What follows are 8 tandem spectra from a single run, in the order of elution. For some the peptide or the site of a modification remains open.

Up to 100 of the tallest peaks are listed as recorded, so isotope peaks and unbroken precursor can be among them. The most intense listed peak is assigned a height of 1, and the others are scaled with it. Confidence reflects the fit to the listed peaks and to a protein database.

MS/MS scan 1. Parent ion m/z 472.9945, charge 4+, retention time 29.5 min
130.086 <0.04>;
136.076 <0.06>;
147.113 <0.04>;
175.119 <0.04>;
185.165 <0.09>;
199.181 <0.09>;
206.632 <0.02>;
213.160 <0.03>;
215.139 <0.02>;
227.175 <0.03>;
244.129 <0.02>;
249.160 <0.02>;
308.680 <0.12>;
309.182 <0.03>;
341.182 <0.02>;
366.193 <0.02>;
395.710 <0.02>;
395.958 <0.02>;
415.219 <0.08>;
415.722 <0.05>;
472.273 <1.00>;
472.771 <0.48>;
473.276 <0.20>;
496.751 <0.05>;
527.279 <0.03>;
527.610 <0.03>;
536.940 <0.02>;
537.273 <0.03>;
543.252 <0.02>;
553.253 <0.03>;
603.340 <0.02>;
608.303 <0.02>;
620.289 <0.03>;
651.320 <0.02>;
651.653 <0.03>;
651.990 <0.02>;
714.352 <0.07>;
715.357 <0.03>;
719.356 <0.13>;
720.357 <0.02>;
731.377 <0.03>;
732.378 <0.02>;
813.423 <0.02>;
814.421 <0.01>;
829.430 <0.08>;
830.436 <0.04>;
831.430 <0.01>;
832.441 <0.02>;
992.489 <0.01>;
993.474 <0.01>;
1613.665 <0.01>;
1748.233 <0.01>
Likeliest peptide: KDPVNETLYPEHYRK (prob. 90%)
Mods: none; Molecular formula: C85H129N23O26; Taxon: Mus musculus
Ion assignments: 130.09: y1-NH3, 136.08: Y immonium, 147.11: y1, 244.13: b2, 341.18: b3, 415.22: y6++, 415.72: y6++ 13C, 496.75: y7++, 603.34: y4, 829.43: y6, 830.44: y6 13C, 992.49: y7

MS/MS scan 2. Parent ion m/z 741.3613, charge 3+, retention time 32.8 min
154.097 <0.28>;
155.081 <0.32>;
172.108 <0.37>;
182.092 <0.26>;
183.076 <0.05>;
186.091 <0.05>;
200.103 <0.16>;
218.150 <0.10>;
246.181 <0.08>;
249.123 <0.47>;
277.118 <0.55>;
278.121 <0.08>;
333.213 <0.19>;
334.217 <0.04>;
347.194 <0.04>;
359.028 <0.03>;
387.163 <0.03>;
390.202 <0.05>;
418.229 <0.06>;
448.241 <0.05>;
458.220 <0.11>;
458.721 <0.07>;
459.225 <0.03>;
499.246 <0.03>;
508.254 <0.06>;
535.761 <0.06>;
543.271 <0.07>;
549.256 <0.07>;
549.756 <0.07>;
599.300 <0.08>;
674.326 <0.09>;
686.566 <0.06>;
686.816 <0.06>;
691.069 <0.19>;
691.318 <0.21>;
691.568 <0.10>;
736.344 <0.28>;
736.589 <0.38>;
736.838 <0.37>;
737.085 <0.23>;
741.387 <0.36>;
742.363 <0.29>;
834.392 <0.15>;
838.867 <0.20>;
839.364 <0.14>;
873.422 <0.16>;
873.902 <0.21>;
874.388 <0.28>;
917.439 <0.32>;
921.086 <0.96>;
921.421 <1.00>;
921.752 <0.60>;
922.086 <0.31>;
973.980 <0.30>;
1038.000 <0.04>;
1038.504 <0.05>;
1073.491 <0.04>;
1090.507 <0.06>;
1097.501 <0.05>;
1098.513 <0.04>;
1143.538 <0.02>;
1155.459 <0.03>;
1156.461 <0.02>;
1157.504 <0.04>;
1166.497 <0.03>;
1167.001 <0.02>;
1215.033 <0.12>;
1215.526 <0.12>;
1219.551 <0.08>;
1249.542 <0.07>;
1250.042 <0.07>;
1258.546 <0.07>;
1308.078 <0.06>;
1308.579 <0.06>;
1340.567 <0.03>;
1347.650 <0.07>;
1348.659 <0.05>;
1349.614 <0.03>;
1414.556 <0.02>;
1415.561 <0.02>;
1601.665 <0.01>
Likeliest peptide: FELSGNQVKEQQSNSQAEAK (prob. 99%)
Mods: none; Molecular formula: C92H148N28O36; Taxon: Mus musculus
Ion assignments: 218.15: y2, 249.12: a2, 277.12: b2, 278.12: b2 13C, 347.19: y3, 387.16: int SGNQ, 390.20: b3, 418.23: y4, 674.33: y12++, 834.39: y8, 873.42: y16++, 1038.00: y19++, 1038.50: y19++ 13C, 1073.49: y10-NH3, 1090.51: y10, 1219.55: y11, 1347.65: y12, 1348.66: y12 13C

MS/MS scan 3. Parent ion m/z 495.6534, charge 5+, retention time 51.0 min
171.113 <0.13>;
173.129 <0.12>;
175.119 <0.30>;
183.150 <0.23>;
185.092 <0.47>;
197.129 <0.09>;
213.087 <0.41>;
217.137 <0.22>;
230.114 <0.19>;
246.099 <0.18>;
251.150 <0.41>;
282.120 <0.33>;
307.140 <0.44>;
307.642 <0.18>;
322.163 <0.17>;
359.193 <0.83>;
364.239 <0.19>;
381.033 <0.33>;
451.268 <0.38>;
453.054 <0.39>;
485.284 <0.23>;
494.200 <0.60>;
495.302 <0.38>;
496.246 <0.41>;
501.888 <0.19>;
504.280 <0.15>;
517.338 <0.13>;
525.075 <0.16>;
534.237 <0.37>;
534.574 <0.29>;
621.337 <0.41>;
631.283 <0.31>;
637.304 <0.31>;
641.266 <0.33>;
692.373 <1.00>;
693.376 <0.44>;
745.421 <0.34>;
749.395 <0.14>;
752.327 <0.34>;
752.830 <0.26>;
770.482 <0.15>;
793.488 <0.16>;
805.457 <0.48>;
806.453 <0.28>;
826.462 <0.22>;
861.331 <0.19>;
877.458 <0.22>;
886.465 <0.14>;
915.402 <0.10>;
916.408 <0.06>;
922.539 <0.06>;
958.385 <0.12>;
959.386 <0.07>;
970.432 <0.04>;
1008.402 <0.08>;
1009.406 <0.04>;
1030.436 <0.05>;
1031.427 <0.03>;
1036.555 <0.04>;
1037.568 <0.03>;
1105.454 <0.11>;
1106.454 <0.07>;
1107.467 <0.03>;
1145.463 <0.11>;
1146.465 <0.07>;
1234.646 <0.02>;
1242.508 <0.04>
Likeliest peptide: LHISPSNMTNQNTNEYLEKIK (prob. 90%)
Mods: none; Molecular formula: C106H172N30O36S; Taxon: Mus musculus
Ion assignments: 217.14: b4-H2O++, 251.15: b2, 364.24: b3, 451.27: b4, 517.34: y4, 749.40: b7, 793.49: y6, 922.54: y7, 1036.56: y8, 1234.65: y10-NH3

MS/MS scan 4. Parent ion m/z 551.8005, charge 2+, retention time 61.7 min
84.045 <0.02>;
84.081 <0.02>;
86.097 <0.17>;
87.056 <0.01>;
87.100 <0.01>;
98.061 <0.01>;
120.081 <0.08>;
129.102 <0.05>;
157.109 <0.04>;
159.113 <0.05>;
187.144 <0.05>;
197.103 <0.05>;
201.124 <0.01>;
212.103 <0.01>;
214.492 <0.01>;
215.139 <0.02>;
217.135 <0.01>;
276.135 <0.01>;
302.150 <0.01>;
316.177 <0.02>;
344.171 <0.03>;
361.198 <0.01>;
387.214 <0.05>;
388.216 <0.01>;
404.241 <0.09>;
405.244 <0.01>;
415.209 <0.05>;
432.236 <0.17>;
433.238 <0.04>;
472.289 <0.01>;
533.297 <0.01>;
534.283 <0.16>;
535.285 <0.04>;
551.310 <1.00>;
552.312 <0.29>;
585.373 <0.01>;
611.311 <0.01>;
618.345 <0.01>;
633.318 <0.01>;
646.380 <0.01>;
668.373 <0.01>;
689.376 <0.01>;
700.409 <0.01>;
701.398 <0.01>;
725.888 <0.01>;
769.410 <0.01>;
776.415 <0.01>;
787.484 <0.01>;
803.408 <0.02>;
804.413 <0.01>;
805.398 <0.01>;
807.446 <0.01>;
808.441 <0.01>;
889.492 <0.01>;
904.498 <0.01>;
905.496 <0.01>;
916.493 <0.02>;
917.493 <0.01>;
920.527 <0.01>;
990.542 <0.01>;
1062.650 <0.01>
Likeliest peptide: SVICDISPLR (prob. 99%)
Mods: none; Molecular formula: C47H83N13O15S; Taxon: Mus musculus
Ion assignments: 86.10: L/I immonium, 87.10: L/I immonium 13C, 157.11: y1-H2O, 159.11: a2, 472.29: y4, 585.37: y5, 803.41: y7, 804.41: y7 13C, 916.49: y8, 917.49: y8 13C

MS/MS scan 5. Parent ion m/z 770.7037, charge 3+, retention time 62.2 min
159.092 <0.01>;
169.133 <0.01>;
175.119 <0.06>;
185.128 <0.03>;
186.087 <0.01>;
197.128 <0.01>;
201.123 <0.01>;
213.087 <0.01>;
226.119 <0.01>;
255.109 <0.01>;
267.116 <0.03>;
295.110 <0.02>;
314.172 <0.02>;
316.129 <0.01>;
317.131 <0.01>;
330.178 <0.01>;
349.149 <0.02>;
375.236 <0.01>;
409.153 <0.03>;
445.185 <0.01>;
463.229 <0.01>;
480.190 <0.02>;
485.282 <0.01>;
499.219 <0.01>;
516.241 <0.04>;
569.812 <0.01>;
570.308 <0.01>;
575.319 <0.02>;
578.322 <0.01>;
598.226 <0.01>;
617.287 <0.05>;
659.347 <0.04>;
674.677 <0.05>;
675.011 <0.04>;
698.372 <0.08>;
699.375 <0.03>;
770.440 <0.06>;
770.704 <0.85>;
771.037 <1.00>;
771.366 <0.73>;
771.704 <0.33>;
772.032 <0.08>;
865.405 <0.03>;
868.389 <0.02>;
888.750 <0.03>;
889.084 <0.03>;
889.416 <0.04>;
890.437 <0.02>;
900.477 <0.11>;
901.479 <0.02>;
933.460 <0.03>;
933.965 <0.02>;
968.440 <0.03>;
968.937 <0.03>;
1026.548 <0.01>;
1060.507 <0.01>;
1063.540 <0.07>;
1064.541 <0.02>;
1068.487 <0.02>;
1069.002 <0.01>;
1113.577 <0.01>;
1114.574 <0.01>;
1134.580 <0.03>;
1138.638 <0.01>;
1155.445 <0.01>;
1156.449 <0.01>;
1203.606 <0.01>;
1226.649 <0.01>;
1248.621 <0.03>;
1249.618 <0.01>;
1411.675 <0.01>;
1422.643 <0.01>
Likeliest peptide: [+42.0106]-MDRSGFGGMSSPVIRDAEVTR (prob. 90%)
Mods: acetylation on the N-terminus; Molecular formula: C95H156N30O33S2; Taxon: Mus musculus
Ion assignments: 175.12: y1, 349.15: int SGFG, 375.24: y3, 445.19: b3, 569.81: y10-NH3++, 575.32: y5, 578.32: y10++, 674.68: y19+++, 675.01: y19+++ 13C, 770.70: precursor+++, 771.04: precursor+++ 13C, 771.37: precursor+++ 13C2, 771.70: precursor+++ 13C3, 868.39: b16++, 933.46: y18++, 933.97: y18++ 13C, 968.44: b18++, 968.94: b18++ 13C, 1060.51: y20-NH3++, 1068.49: b20++, 1138.64: y10-NH3, 1155.45: b11, 1156.45: b11 13C
Probably mixed in: ALELSGTAVPPDLEK (2+, m/z 770.42): 185.13: b2, 314.17: b3, 698.37: y6, 1026.55: y10, 1113.58: y11

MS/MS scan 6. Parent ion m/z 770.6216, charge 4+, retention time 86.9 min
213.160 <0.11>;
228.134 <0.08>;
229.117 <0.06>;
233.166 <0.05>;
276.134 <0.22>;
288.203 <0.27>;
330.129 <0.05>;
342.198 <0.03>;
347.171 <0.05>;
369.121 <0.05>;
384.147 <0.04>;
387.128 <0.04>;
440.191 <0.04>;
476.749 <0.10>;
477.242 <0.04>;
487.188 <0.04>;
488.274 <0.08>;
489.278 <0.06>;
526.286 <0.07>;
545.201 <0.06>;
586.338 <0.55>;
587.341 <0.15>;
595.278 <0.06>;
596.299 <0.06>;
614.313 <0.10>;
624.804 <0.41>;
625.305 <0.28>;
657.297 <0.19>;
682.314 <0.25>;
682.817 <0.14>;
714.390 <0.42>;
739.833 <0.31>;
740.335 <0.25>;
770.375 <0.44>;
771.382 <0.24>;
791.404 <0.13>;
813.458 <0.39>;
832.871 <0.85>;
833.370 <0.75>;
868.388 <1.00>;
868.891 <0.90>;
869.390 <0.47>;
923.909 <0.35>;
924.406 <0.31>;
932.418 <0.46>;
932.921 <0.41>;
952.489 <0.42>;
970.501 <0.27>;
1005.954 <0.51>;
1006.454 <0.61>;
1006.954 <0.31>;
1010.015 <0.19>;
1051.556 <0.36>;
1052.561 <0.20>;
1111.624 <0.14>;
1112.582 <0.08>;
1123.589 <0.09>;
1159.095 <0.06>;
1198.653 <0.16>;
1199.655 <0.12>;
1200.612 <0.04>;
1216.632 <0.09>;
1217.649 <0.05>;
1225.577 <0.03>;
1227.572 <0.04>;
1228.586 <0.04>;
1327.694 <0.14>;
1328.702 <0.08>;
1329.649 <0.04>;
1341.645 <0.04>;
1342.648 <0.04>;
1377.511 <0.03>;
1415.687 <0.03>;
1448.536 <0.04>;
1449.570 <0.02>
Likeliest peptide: FSDHVALLSVFQAWDDARMSGEEAEIR (prob. 90%)
Mods: none; Molecular formula: C135H203N37O44S; Taxon: Mus musculus
Ion assignments: 276.13: int FQ, 288.20: y2, 330.13: int EEA, 347.17: int FQA, 476.75: b9-H2O++, 487.19: b4, 526.29: b10-H2O++, 624.80: y11++, 625.31: y11++ 13C, 657.30: b6, 682.31: y12++, 682.82: y12++ 13C, 739.83: y13++, 740.34: y13++ 13C, 832.87: y14++, 833.37: y14++ 13C, 868.39: y15++, 868.89: y15++ 13C, 869.39: y15++ 13C2, 923.91: y16-NH3++, 924.41: y16-NH3++ 13C, 932.42: y16++, 932.92: y16++ 13C, 952.49: b9-H2O, 970.50: b9, 1005.95: y17++, 1006.45: y17++ 13C, 1006.95: y17++ 13C2, 1051.56: b10-H2O, 1052.56: b10-H2O 13C, 1216.63: b11

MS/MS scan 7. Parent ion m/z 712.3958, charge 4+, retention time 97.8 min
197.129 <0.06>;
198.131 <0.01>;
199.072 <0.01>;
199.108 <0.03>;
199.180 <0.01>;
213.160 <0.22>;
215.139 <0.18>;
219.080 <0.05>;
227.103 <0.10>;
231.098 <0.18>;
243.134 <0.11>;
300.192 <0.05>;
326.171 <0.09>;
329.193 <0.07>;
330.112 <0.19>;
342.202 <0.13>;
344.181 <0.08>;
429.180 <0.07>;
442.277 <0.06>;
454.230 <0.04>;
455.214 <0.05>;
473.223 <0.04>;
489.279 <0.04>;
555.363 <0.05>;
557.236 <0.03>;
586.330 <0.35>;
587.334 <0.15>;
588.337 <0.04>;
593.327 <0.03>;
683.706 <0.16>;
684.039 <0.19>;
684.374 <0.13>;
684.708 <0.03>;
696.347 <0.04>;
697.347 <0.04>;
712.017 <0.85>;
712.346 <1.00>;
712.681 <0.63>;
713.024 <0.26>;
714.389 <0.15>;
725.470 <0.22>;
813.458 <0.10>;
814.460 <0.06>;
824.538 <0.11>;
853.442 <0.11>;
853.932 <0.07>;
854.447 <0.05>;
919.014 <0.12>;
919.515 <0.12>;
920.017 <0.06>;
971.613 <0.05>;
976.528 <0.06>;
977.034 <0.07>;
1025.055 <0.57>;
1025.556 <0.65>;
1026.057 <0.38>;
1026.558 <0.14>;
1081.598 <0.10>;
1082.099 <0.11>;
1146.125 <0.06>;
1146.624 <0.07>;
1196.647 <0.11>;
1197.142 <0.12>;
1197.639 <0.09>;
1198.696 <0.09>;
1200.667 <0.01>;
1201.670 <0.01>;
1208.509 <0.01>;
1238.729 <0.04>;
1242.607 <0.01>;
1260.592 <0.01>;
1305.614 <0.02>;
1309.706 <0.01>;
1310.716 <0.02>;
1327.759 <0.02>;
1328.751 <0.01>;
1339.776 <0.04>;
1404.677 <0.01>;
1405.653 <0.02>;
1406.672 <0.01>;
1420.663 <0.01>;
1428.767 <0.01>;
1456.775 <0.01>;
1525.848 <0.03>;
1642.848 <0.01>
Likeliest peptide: VLEITELPDGITRVEAEKLFGELFK (prob. 90%)
Mods: none; Molecular formula: C131H212N30O40; Taxon: Mus musculus
Ion assignments: 213.16: b2, 326.17: int LPD, 342.20: b3, 344.18: int EIT, 455.21: int ELPD, 473.22: int EITE, 593.33: y5, 683.71: y18+++, 684.04: y18+++ 13C, 684.37: y18+++ 13C2, 684.71: y18+++ 13C3, 919.01: y16++, 919.52: y16++ 13C, 920.02: y16++ 13C2, 976.53: y17++, 977.03: y17++ 13C, 1025.06: y18++, 1025.56: y18++ 13C, 1026.06: y18++ 13C2, 1026.56: y18++ 13C3, 1081.60: y19++, 1082.10: y19++ 13C, 1146.13: y20++, 1146.62: y20++ 13C, 1196.65: y21++, 1197.14: y21++ 13C, 1197.64: y21++ 13C2

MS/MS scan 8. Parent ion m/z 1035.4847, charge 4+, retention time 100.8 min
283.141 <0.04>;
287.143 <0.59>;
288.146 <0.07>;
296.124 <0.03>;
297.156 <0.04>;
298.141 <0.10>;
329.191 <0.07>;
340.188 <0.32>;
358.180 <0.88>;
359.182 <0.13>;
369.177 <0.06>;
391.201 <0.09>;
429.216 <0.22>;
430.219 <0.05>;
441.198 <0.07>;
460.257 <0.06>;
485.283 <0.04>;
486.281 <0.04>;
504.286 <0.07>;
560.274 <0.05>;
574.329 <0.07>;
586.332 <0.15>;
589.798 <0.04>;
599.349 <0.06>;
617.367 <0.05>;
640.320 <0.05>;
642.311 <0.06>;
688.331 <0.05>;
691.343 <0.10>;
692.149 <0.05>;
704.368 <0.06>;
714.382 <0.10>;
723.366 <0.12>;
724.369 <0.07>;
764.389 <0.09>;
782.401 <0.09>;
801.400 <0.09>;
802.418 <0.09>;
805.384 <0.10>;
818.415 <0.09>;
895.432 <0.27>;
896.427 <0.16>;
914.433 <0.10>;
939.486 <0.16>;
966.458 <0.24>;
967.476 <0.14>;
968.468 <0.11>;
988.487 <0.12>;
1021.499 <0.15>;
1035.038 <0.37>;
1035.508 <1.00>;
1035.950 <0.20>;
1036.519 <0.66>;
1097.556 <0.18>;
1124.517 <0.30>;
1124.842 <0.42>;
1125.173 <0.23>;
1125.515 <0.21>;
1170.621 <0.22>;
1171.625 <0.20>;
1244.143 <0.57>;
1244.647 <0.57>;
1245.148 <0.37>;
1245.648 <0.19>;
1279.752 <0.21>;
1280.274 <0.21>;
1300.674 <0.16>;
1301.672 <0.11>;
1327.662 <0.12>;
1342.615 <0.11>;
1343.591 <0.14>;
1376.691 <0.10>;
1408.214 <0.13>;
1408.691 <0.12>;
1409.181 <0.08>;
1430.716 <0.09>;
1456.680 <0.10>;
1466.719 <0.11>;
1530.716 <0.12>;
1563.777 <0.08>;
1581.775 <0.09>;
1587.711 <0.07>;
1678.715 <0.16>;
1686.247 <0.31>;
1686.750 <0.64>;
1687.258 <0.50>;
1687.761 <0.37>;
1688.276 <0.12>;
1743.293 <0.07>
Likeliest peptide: [+42.0106]-MIAAPEIPTDFNLLQESETHFSSDTDFEDIEGKNQK (prob. 60%) or another sequence or form (prob. 40%)
Ion assignments: 287.14: b2, 288.15: b2 13C, 298.14: int APE, 340.19: int PEI, 358.18: b3, 359.18: b3 13C, 369.18: int AAPE, 429.22: b4, 430.22: b4 13C, 574.33: y5, 688.33: int PTDFNL, 1124.52: y29+++, 1342.62: b12, 1686.25: y29++, 1686.75: y29++ 13C, 1687.26: y29++ 13C2, 1687.76: y29++ 13C3

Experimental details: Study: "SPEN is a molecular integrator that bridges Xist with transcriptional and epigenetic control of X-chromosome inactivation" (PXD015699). Sample from Mus musculus. Digestion: trypsin. Spectra were recorded on Q Exactive HF-X using HCD fragmentation.